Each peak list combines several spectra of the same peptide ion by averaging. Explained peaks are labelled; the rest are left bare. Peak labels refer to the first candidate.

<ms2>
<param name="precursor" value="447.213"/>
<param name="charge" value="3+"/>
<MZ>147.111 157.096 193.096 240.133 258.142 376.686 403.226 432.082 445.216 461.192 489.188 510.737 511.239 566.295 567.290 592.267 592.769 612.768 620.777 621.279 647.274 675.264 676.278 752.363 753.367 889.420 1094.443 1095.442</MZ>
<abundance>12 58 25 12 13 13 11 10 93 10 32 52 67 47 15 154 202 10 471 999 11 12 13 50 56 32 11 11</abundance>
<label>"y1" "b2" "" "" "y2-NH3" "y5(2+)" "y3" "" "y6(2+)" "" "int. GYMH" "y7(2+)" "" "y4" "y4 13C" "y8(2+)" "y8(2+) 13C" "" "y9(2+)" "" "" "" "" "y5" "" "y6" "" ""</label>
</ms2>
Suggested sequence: VGYMHWYQQK
Match confidence: 0.99
Intensity explained: 50%; Cleavages seen: 8 of 9; Stretches of unproven order: none

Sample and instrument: Dissociation method: HCD.